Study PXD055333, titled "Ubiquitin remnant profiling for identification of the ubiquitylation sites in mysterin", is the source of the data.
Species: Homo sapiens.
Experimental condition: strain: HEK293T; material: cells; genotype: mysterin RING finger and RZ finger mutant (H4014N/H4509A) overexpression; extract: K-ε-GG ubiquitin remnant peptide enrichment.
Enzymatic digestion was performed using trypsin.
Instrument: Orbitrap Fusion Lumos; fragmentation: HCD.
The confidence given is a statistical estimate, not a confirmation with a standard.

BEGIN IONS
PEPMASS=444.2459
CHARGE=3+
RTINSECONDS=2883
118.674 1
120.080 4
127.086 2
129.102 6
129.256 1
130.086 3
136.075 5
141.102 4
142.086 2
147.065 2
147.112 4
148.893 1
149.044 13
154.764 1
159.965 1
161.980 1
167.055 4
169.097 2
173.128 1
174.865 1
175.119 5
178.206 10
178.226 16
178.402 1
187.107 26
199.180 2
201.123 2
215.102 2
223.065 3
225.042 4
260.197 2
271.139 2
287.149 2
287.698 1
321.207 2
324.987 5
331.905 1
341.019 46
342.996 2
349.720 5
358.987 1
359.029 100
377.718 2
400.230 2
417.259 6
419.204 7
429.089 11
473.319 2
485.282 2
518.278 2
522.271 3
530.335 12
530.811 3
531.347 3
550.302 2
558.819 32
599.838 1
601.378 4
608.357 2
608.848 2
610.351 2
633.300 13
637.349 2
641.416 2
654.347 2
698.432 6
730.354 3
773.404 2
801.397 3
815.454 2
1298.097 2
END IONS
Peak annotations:
* 175.119 = y1 +R
* 417.259 = y2 +K(gg)
* 530.335 = y3 +L
* 601.378 = y4 +A
* 698.432 = y5 +P
* 349.720 = y5++
* 485.282 = y7++ +RD
* 558.819 = y8++ +F
* 608.357 = y9++ +V
* 215.102 = b2 +DV
* 518.278 = b4 +FR
* 633.300 = b5 +D
* 730.354 = b6 +P
* 801.397 = b7 +A
* 400.230 = y2-NH3
* 550.302 = y8-NH3++
* 599.838 = y9-NH3++
* 187.107 = a2
* 419.204 = int FRD
* 120.080 = imm. F
Leading candidate: DVFRDPALK(gg)R
Reliability: 99%
Molecular formula: C58H95N19O17; Mass error: +0.4 ppm; Explained intensity: 32%; From protein: Large ribosomal subunit protein eL27 (RPL27, P61353); Protein positions: 99-108; Neutral mass: 1329.716 Da; Stretches of unproven order: none